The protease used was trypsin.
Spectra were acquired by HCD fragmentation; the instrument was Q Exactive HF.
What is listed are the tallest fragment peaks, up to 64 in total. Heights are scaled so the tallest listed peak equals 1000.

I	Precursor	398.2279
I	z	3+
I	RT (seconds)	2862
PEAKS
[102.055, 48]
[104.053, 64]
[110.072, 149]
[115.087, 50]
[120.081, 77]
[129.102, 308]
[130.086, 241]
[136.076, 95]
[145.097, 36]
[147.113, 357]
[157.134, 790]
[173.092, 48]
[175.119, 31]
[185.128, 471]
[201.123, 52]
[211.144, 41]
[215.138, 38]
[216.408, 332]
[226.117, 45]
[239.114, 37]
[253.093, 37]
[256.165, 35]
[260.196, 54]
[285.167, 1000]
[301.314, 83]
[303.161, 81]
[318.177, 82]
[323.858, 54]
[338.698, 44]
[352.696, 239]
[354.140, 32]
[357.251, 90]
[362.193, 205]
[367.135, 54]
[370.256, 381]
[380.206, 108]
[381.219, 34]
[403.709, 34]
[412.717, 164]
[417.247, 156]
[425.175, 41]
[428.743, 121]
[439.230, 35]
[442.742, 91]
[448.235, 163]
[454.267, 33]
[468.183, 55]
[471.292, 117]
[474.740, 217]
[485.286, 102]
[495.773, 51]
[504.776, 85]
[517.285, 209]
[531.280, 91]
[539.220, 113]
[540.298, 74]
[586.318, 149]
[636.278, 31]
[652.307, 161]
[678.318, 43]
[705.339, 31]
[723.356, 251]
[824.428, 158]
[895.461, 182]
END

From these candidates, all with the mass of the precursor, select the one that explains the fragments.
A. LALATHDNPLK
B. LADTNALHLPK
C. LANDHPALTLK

A, LALATHDNPLK. Matched b and y ions: 13 for A, 5 for B and 5 for C.

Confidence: 99%
Peak labels: 157.134 -> a2, 185.128 -> b2, 147.113 -> y1, 129.102 -> y1-H2O, 130.086 -> y1-NH3, 362.193 -> y6++, 895.461 -> y8, 412.717 -> y7++, 448.235 -> y8++, 824.428 -> y7, 110.072 -> H immonium, 586.318 -> y5, 471.292 -> y4, 357.251 -> y3, 504.776 -> y9++, 540.298 -> y10++, 468.183 -> internal-THDN, 260.196 -> y2, 367.135 -> internal-HDN, 495.773 -> y9-H2O++, 173.092 -> internal-AT, 211.144 -> internal-PL, 425.175 -> internal-ATHD, 239.114 -> internal-TH, 253.093 -> internal-HD, 145.097 -> internal-AT-CO, 256.165 -> internal-ALA, 439.230 -> y8-H2O++, 403.709 -> y7-H2O++, 454.267 -> y4-NH3, 354.140 -> internal-THD